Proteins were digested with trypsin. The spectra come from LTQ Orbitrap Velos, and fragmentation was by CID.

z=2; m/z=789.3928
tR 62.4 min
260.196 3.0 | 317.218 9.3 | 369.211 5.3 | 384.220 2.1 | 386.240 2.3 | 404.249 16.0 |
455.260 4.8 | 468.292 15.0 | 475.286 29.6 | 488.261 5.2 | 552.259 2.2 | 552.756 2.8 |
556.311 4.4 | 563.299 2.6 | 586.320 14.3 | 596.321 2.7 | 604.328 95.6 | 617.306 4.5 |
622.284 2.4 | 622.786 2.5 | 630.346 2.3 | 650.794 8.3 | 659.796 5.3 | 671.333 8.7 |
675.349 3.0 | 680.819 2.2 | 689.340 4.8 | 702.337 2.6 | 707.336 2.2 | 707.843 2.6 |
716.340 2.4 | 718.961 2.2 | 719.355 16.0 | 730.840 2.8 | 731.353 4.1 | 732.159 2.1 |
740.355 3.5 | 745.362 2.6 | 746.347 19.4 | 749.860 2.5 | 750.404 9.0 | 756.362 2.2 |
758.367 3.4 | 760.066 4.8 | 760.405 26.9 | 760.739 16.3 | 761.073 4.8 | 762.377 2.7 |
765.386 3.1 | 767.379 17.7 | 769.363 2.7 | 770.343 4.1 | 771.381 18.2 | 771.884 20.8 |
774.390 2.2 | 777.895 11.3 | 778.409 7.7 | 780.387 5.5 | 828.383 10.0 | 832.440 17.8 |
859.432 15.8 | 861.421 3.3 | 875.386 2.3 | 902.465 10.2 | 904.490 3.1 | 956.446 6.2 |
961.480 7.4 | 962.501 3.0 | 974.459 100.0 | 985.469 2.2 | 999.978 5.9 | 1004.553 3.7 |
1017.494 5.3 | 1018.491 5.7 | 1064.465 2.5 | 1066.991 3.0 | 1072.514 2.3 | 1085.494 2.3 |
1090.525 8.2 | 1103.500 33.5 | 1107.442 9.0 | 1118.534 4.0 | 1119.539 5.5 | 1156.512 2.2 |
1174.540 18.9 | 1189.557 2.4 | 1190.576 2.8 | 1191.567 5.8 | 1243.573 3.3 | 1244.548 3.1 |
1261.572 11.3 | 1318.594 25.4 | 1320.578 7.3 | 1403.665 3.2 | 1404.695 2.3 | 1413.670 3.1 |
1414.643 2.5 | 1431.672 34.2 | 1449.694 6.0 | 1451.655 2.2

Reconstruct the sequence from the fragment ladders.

Neutral mass 1576.771 Da (precursor m/z 789.3928, 2+).

y series, read from the C-terminus, starting from water plus a proton (19.018):
y2 260.196: +241.178 = a gap that could be K + L/I
y3 317.218: +57.022 = G
y4 404.249: +87.031 = S
y5 475.286: +71.037 = A
y6 604.328: +129.042 = E
y7 719.355: +115.027 = D
y8 832.440: +113.085 = L/I
y9 961.480: +129.040 = E
y10 1090.525: +129.045 = E
Going from the last y ion to the whole peptide (MH+): 487.25 = a gap, not read here

b series, read from the N-terminus, beginning at a proton (1.007):
b(n) 488.261: +487.254 = a gap, not read here
b(n) 617.306: +129.045 = E
b(n) 746.347: +129.041 = E
b(n) 859.432: +113.085 = L/I
b(n) 974.459: +115.027 = D
b(n) 1103.500: +129.041 = E
b(n) 1174.540: +71.040 = A
b(n) 1261.572: +87.032 = S
b(n) 1318.594: +57.022 = G
b(n) 1431.672: +113.078 = L/I
Last b -> MH+ - H2O (whole peptide): 128.10 = K

These steps get as far as [487.254 Da]EELDEASGLK, leaving the gaps open. L is written for L/I.

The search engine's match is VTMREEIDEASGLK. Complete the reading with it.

- VTMR: calculated 487.258, observed 487.254
Total: 1576.777 Da calculated, 1576.771 Da from the precursor.

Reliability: 0.99
Ions assigned:
260.196	y2
317.218	y3
386.240	y4-H2O
404.249	y4
475.286	y5
488.261	b4
552.259	b9++
552.756	b9++ isotope
586.320	y6-H2O
604.328	y6
617.306	b5
622.284	b11-H2O++
622.786	b11-H2O++ isotope
650.794	b12-H2O++
659.796	b12++
680.819	y12-NH3++
689.340	y12++
707.336	b13-H2O++
707.843	b13-H2O++ isotope
716.340	b13++
719.355	y7
731.353	y13-NH3++
746.347	b6
780.387	precursor-H2O++
832.440	y8
859.432	b7
956.446	b8-H2O
961.480	y9
974.459	b8
1072.514	y10-H2O
1085.494	b9-H2O
1090.525	y10
1103.500	b9
1174.540	b10
1244.548	b11-NH3
1261.572	b11
1318.594	b12
1413.670	b13-H2O
1414.643	b13-NH3
1431.672	b13